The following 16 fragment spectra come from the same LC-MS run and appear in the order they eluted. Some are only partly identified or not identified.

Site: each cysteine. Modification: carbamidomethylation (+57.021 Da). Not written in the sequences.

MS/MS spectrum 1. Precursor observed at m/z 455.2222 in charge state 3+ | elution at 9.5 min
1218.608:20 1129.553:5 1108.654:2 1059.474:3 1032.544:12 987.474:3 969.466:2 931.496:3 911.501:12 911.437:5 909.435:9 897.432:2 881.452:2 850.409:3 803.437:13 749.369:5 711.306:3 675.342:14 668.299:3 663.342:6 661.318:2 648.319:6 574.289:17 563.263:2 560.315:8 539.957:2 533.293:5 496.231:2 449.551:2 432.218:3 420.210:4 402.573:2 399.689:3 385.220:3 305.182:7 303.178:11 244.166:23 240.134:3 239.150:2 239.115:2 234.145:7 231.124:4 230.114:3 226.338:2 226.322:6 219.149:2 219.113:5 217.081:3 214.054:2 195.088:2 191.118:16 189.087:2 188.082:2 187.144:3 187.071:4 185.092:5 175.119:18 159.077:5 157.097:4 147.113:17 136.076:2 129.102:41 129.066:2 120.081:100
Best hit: TM(ox)KHTTDLDASK
Certainty: strong, 90%
Chemical formula: C55H94N16O22S
Marked peaks:
mz,ion
147.113,y1 +K
234.145,y2 +S
305.182,y3 +A
420.210,y4 +D
533.293,y5 +L
648.319,y6 +D
749.369,y7 +T
850.409,y8 +T
987.474,y9 +H
1059.474,b9
129.102,y1-H2O
969.466,y9-H2O
185.092,b2-CH4SO
496.231,b4-H2O
449.551,precursor-NH3^3

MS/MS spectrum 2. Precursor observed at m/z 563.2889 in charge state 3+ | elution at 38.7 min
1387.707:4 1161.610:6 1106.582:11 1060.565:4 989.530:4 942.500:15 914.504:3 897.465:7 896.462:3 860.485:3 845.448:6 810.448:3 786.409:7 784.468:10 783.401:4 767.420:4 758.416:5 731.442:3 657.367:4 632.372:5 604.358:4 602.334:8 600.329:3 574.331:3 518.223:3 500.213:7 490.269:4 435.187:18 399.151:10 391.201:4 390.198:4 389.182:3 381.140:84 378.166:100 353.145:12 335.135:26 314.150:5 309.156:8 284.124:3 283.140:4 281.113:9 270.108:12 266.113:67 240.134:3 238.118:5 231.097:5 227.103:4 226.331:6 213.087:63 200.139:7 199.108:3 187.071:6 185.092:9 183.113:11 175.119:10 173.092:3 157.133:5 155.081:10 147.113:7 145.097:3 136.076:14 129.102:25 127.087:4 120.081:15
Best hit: ATQPETAEEVTDLKR
Certainty: strong, 90%
Chemical formula: C70H118N20O28
Marked peaks:
mz,ion
175.119,y1 +R
632.372,y5
731.442,y6 +V
860.485,y7 +E
989.530,y8 +E
1060.565,y9 +A
1161.610,y10 +T
1387.707,y12 +PE
173.092,b2 +AT
200.139,y3-NH3^2
155.081,b2-H2O
283.140,b3-H2O
284.124,b3-NH3
145.097,a2

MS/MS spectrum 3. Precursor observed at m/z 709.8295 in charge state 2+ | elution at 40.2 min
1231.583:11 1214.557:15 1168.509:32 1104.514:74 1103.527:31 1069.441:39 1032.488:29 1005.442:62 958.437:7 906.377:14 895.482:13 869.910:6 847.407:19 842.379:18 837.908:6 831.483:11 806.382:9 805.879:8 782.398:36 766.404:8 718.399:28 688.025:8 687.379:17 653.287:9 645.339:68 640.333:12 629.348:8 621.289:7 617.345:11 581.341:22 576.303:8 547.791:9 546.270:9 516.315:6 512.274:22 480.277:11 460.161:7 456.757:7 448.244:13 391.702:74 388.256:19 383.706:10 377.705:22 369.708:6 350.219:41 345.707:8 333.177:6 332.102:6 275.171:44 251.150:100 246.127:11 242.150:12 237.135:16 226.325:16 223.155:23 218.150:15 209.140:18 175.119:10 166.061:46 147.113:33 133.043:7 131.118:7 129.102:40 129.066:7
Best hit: IHVYGYSM(ox)GYGR
Certainty: strong, 90%
Chemical formula: C64H91N17O18S
Marked peaks:
mz,ion
175.119,y1 +R
906.377,y8
1069.441,y9 +Y
1168.509,y10 +V
653.287,y11^2 +H
251.150,b2 +IH
350.219,b3 +V
842.379,y8-CH4SO
1005.442,y9-CH4SO
1104.514,y10-CH4SO
621.289,y11-CH4SO^2
223.155,a2

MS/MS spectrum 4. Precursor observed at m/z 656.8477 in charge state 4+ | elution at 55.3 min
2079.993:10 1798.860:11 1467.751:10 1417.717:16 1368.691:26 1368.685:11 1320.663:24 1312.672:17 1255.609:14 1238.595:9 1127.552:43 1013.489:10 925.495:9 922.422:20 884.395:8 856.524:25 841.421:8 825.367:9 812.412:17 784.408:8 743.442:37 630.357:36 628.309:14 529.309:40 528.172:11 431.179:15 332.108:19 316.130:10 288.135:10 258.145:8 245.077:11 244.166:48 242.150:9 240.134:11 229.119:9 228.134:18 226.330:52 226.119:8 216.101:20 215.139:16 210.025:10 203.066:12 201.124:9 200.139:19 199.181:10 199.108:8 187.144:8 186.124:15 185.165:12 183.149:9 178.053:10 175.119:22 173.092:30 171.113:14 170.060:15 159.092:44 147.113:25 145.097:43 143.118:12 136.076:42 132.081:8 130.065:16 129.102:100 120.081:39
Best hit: WEGGDPGVSNQKTPTTILLTPERK
Certainty: strong, 90%
Chemical formula: C115H186N32O38
Marked peaks:
mz,ion
147.113,y1 +K
529.309,y4 +PER
630.357,y5 +T
743.442,y6 +L
856.524,y7 +L
316.130,b2 +WE
129.102,y1-H2O
288.135,a2
159.092,imm. W
Further peaks fit a co-eluting peptide: ATSDEVLQSDLSAHCIPK [z=3] - b2 173.092, y2 244.166, y7 812.412, y8 925.495, y10 1127.552, y11 1255.609, y12 1368.691, y16 1798.860

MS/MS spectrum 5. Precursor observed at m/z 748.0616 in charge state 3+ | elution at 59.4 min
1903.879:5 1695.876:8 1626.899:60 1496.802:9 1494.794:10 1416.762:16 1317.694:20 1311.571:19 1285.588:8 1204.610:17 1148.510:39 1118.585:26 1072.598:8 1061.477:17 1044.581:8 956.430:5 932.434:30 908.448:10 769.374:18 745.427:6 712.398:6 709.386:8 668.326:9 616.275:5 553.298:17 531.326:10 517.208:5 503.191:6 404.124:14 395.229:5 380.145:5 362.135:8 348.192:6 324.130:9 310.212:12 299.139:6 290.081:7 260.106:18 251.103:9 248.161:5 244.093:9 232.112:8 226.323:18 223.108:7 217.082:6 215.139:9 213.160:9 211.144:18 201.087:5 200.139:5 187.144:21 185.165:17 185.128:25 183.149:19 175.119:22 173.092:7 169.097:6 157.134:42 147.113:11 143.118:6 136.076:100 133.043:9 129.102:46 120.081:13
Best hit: VCENIPIVLCGNKVDIKDR
Certainty: very strong, 99%
Chemical formula: C95H164N28O30S2
Marked peaks:
mz,ion
175.119,y1 +R
531.326,y4 +IKD
745.427,y6 +VD
1044.581,y9 +GNK
1204.610,y10 +C
1317.694,y11 +L
1416.762,y12 +V
1626.899,y14 +PI
260.106,b2 +VC
503.191,b4 +EN
616.275,b5 +I
908.448,b8-NH3
232.112,a2
310.212,internal-PIV
404.124,internal-CEN
517.208,internal-CENI
133.043,imm. C(cam)

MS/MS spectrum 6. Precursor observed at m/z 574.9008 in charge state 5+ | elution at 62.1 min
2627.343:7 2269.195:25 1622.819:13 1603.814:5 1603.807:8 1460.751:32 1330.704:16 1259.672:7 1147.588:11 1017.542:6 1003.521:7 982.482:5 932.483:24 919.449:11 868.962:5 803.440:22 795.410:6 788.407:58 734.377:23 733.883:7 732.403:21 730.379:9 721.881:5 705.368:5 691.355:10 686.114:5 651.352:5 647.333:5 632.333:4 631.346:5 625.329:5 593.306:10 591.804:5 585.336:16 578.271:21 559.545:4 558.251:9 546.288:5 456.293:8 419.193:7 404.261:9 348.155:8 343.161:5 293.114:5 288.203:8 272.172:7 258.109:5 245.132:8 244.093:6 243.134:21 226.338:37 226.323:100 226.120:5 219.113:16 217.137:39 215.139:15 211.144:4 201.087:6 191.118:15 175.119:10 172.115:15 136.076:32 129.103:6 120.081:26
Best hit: MLEIDPQKVNVHGGAVSLGHPIGMSGAR
Certainty: strong, 90%
Chemical formula: C123H204N38O37S2
Marked peaks:
mz,ion
175.119,y1 +R
578.271,y6
691.355,y7 +I
788.407,y8 +P
982.482,y10 +GH
591.804,y12^2 +SL
705.368,y15^2 +GAV
733.883,y16^2 +G
1603.814,y17 +H
2269.195,y23
245.132,b2 +ML
795.410,b15^2
632.333,y13-H2O^2
625.329,b11-H2O^2
217.137,a2
Further peaks fit a co-eluting peptide: NEVNTMLGQSTEELR [z=3] - b2 244.093, y2 288.203, b3 343.161, y4 546.288, b5 558.251, y5 647.333, y8 919.449

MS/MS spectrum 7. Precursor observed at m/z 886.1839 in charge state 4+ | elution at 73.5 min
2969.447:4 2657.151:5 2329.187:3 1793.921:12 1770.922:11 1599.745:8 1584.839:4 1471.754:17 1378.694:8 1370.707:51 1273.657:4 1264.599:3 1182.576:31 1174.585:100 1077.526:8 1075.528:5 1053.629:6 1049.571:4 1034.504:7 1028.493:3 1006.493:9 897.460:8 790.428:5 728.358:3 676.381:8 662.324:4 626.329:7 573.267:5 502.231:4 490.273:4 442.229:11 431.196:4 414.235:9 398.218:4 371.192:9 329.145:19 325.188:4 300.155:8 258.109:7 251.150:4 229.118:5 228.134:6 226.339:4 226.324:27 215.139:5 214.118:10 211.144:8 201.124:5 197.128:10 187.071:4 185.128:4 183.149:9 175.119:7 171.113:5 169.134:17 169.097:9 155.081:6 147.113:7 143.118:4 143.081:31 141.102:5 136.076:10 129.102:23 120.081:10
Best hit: AAADLMAYCEAHAKEDPLLTPVPASENPFREK
Certainty: strong, 90%
Chemical formula: C155H241N41O50S2
Marked peaks:
mz,ion
147.113,y1 +K
676.381,y5
790.428,y6 +N
1006.493,y8 +SE
1077.526,y9 +A
1174.585,y10 +P
1273.657,y11 +V
1370.707,y12 +P
1471.754,y13 +T
1584.839,y14 +L
2969.447,y26
143.081,b2 +AA
214.118,b3 +A
329.145,b4 +D
442.229,b5 +L
573.267,b6 +M
129.102,y1-H2O
414.235,a5
141.102,internal-PA-CO
169.097,internal-PA
169.134,internal-PV-CO
183.149,internal-PL-CO
187.071,internal-AD
197.128,internal-PV
201.124,internal-DL-CO
211.144,internal-PL
215.139,internal-LT
229.118,internal-DL
258.109,internal-AAD
300.155,internal-ADL
371.192,internal-AADL
431.196,internal-ADLM
120.081,imm. F
136.076,imm. Y
Further peaks fit a co-eluting peptide: AVQGGAAAPVVGAVQPVPGMPPMTQAPR [z=3] - b2 171.113, y1 175.119, b8 626.329, y8 897.460, b13 1049.571, y11 1182.576, y13 1378.694

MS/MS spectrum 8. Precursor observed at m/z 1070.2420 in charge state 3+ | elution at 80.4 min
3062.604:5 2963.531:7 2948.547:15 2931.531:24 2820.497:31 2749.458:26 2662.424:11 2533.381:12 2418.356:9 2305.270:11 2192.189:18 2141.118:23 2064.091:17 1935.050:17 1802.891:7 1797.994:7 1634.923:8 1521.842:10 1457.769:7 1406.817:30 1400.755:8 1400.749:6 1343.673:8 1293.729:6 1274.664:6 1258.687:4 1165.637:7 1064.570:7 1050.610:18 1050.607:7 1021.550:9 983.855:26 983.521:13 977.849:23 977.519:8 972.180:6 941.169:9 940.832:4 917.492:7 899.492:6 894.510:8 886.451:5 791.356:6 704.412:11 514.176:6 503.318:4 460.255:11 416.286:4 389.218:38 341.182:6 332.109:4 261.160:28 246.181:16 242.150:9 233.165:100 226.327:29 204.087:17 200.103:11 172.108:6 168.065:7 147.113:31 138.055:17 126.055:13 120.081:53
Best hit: FIQASEDLLKEHYIDLKDRPFFSGLVK
Certainty: very strong, 99%
Chemical formula: C150H230N36O42
Marked peaks:
mz,ion
147.113,y1 +K
246.181,y2 +V
416.286,y4 +GL
503.318,y5 +S
894.510,y8 +PFF
1050.610,y9 +R
1165.637,y10 +D
1293.729,y11 +K
1406.817,y12 +L
1521.842,y13 +D
1634.923,y14 +I
1797.994,y15 +Y
899.492,y15^2
1935.050,y16 +H
2064.091,y17 +E
2192.189,y18 +K
2305.270,y19 +L
2418.356,y20 +L
2533.381,y21 +D
2662.424,y22 +E
2749.458,y23 +S
2820.497,y24 +A
940.832,y24^3
2948.547,y25 +Q
983.521,y25^3
261.160,b2 +FI
389.218,b3 +Q
460.255,b4 +A
791.356,b7 +SED
1274.664,b11
1802.891,b15
2963.531,b25
3062.604,b26 +V
1258.687,y21-NH3^2
2931.531,y25-NH3
233.165,a2
1064.570,precursor-NH3^3
172.108,internal-QA-CO
200.103,internal-QA
242.150,internal-IQ
332.109,internal-SED
120.081,imm. F
941.169,y24^3 iso1
983.855,y25^3 iso1

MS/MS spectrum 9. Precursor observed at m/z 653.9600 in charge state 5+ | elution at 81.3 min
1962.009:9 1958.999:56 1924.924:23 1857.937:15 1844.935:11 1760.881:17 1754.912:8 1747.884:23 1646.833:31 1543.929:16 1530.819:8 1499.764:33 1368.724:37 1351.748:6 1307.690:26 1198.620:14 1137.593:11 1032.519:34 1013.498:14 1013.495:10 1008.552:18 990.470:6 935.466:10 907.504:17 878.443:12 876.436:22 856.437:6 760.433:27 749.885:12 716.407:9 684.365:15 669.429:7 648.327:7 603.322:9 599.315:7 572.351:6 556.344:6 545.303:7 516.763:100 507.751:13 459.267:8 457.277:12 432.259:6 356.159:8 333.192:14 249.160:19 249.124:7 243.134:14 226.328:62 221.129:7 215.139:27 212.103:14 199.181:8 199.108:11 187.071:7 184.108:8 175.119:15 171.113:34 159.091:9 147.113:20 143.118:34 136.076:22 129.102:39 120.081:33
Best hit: LEPSKITKFESAFLSHVVSQHQSLLGNIR
Certainty: weak, 60%
Marked peaks:
mz,ion
175.119,y1 +R
459.267,y4 +GNI
572.351,y5 +L
1351.748,y12
1008.552,y27^3
243.134,b2 +LE
215.139,a2
120.081,imm. F
Further peaks fit a co-eluting peptide: NPTFMGLALHCIANVGSR [z=3] - b2 212.103, y6 603.322, y7 716.407, y8 876.436, y9 1013.495

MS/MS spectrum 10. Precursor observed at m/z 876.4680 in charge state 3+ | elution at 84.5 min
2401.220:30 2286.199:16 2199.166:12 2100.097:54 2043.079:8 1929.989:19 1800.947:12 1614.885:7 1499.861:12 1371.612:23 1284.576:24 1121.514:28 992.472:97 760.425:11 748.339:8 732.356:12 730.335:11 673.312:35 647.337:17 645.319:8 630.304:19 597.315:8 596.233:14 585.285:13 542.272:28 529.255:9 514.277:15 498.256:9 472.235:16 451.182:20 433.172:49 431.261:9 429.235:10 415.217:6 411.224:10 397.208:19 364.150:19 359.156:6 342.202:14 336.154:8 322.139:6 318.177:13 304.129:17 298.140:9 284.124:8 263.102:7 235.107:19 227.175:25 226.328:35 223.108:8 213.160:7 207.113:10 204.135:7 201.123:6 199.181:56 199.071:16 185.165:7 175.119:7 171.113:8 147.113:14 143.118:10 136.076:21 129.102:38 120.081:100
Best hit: ILDSVGIEADDERLNKVISELNGK
Certainty: very strong, 99%
Chemical formula: C112H191N31O41
Marked peaks:
mz,ion
147.113,y1 +K
204.135,y2 +G
318.177,y3 +N
431.261,y4 +L
647.337,y6 +SE
760.425,y7 +I
1499.861,y13
1614.885,y14 +D
1800.947,y16 +AD
1929.989,y17 +E
2043.079,y18 +I
2100.097,y19 +G
2199.166,y20 +V
2286.199,y21 +S
2401.220,y22 +D
227.175,b2 +IL
342.202,b3 +D
429.235,b4 +S
129.102,y1-H2O
411.224,b4-H2O
199.181,a2
359.156,internal-DSVG
415.217,internal-LDSV

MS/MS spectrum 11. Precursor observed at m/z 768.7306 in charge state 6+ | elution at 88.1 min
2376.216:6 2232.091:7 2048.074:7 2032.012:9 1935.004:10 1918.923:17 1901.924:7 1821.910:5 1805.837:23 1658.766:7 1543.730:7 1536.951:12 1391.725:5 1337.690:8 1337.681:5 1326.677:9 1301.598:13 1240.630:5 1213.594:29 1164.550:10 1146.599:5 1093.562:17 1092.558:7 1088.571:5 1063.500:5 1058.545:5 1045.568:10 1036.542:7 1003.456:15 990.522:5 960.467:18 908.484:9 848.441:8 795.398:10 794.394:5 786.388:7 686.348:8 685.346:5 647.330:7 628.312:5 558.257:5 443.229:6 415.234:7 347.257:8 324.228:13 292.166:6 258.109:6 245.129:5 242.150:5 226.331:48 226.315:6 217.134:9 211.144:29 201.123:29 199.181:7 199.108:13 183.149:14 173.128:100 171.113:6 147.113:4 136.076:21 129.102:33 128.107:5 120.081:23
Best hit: SIVDYKPNLDLLEQQHQLIQEALIFDNKHTNYTMEHLR
Certainty: strong, 90%
Chemical formula: C205H320N56O63S
Marked peaks:
mz,ion
685.346,y5
786.388,y6 +T
1063.500,y8 +NY
1164.550,y9 +T
1301.598,y10 +H
1543.730,y12 +NK
1658.766,y13 +D
1805.837,y14 +F
1918.923,y15 +I
2032.012,y16 +L
2232.091,y18 +EA
201.123,b2 +SI
173.128,a2
120.081,imm. F
136.076,imm. Y

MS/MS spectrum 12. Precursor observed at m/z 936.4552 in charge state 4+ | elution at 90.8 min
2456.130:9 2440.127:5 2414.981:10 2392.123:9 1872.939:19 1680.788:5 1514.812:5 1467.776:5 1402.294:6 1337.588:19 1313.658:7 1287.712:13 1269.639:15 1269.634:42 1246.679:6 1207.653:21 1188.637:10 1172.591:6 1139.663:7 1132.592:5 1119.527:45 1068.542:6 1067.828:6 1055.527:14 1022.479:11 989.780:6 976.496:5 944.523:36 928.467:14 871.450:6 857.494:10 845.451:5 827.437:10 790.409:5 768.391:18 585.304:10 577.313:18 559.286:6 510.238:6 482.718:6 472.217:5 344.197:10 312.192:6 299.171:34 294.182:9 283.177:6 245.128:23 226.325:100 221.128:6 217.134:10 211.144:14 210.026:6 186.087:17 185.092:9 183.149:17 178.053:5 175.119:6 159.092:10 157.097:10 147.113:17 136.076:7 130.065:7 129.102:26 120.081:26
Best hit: KIGYNPATVPFVPISGWHGDNMLEPSPNM(ox)PWFK
Certainty: strong, 90%
Chemical formula: C175H252N42O46S2
Marked peaks:
mz,ion
147.113,y1 +K
294.182,y2 +F
577.313,y4 +PW
1022.479,y8
1119.527,y9 +P
2456.130,y21
845.451,b8
944.523,b9 +V
1188.637,b11 +PF
1287.712,b12 +V
129.102,y1-H2O
871.450,y7-CH4SO
1055.527,y9-CH4SO
2392.123,y21-CH4SO
559.286,b5-NH3
827.437,b8-H2O
344.197,internal-VPF
120.081,imm. F
136.076,imm. Y
159.092,imm. W

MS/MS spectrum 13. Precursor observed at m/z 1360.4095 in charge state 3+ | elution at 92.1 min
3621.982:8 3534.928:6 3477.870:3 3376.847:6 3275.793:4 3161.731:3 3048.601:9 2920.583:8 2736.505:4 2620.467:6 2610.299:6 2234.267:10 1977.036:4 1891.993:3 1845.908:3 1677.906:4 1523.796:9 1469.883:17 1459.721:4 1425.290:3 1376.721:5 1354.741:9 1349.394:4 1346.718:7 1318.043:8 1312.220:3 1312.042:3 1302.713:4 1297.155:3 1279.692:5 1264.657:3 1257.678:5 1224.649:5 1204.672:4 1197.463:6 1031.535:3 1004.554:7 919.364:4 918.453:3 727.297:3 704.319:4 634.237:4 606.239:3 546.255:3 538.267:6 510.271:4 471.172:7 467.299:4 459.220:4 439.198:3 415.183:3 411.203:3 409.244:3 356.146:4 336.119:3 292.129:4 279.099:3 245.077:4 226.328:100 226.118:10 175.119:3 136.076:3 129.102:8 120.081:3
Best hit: KDGSASGTTLLEALDCILPPTRPTDKPLRLPLQDVYK
Certainty: strong, 90%
Chemical formula: C180H300N48O57S
Marked peaks:
mz,ion
409.244,y3 +VYK
1469.883,y12
2234.267,y19
2620.467,y22 +CIL
3161.731,y27
459.220,b5
546.255,b6 +S
704.319,b8 +GT
918.453,b10 +TL
1031.535,b11 +L
1459.721,b15
1845.908,b18 +CIL
2610.299,b25
129.102,y1-H2O
226.118,b2-H2O
1297.155,b25-NH3^2
1354.741,precursor-NH3^3
136.076,imm. Y
Further peaks fit a co-eluting peptide: YGAFVKPAAVTVGDFPEEDYGLDEM [z=2] - y2 279.099, b3 292.129, b4 439.198, b5 538.267, y6 727.297, b10 1004.554, y10 1197.463, b12 1204.672, b14 1376.721, b15 1523.796

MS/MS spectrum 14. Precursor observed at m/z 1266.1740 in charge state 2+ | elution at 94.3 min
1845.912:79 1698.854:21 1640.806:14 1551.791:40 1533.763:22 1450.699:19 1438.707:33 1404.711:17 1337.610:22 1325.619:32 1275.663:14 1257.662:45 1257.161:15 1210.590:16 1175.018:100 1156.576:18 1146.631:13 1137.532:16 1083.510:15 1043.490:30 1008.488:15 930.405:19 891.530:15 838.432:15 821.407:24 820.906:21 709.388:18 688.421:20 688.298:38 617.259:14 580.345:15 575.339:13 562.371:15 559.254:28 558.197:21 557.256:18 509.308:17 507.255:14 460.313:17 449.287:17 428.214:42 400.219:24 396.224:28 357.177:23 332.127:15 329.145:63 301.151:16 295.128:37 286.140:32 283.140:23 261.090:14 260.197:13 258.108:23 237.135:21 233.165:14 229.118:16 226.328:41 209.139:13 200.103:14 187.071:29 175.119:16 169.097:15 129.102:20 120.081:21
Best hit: HVLVILTDMSSYAEALREVSAAR
Certainty: weak, 60%
Marked peaks:
mz,ion
175.119,y1 +R
1640.806,y15
820.906,y15^2
237.135,b2 +HV
449.287,b4 +LV
562.371,b5 +I
891.530,b8 +LTD
1404.711,y13-H2O
209.139,a2
1257.161,precursor-H2O^2
1257.662,precursor-NH3^2
821.407,y15^2 iso1
Further peaks fit a co-eluting peptide: AAGEVMEPANLLAEEKDEDLLFE [z=2] - b3 200.103, y2 295.128, b4 329.145, b5 428.214, b6 559.254, b7 688.298, y8 1008.488, b11 1083.510, y9 1137.532, y11 1337.610, y12 1450.699, y16 1845.912

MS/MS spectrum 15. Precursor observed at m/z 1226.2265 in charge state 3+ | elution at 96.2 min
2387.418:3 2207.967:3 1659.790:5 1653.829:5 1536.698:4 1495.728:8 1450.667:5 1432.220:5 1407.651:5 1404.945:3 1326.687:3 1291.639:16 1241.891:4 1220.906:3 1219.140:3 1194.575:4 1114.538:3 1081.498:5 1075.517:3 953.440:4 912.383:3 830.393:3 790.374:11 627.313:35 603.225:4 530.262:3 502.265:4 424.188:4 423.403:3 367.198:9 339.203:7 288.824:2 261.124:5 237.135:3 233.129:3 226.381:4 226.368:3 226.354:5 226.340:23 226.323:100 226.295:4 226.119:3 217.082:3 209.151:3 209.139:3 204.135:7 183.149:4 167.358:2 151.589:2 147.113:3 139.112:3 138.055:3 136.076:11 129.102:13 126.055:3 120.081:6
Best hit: DEDKDKVGNIEYFGM(ox)GGFYGFPLQYYPYYGK
Certainty: strong, 90%
Chemical formula: C174H234N36O51S
Marked peaks:
mz,ion
147.113,y1 +K
204.135,y2 +G
367.198,y3 +Y
530.262,y4 +Y
627.313,y5 +P
790.374,y6 +Y
953.440,y7 +Y
1081.498,y8 +Q
1194.575,y9 +L
1291.639,y10 +P
1495.728,y12 +GF
603.225,b5
830.393,b7 +KV
1114.538,b10 +GNI
129.102,y1-H2O
1536.698,b13-NH3
217.082,a2
339.203,internal-PLQ
424.188,internal-YYP
502.265,internal-PLQY
120.081,imm. F
136.076,imm. Y

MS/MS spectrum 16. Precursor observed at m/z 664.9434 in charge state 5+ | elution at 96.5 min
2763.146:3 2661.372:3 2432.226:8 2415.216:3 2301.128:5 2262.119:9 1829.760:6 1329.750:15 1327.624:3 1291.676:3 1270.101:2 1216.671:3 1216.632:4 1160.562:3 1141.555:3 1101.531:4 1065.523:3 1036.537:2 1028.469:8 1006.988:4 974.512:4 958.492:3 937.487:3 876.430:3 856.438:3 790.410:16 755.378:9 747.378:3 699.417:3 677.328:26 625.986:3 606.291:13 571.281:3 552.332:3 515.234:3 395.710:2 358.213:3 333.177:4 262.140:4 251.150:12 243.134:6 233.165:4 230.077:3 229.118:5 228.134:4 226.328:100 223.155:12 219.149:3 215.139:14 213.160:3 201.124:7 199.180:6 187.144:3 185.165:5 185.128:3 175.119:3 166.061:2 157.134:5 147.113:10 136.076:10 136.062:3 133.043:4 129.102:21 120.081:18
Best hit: HIFGESDELIGQKVNHALSEGLGVIACIGEK
Certainty: strong, 90%
Chemical formula: C145H234N40O47S
Marked peaks:
mz,ion
147.113,y1 +K
333.177,y3 +GE
606.291,y5 +CI
677.328,y6 +A
790.410,y7 +I
395.710,y7^2
251.150,b2 +HI
1028.469,b9
1141.555,b10 +I
571.281,b10^2
625.986,b17^3
2262.119,b21
2432.226,b23 +LG
129.102,y1-H2O
2415.216,b23-NH3
223.155,a2
228.134,internal-GLG
120.081,imm. F
133.043,imm. C(cam)

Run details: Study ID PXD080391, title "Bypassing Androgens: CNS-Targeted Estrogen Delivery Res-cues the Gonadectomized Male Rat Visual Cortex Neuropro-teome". Origin (species): Rattus norvegicus. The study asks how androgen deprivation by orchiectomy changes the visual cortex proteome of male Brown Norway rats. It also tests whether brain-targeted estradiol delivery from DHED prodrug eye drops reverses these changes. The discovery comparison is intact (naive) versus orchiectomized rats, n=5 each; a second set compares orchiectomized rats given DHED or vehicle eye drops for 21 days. Visual cortex homogenized in 8 M urea, reduced, alkylated, trypsin digested, C18 cleanup; nanoLC on PepMap Neo C18 with Orbitrap Exploris 480, positive mode, DDA (90 min gradient) and DIA (60 min, variable 8 m/z windows). The sample: strain: Brown Norway; material: visual cortex; treatment: orchiectomy. The proteins had been digested by trypsin. Data acquired on Orbitrap Exploris 480.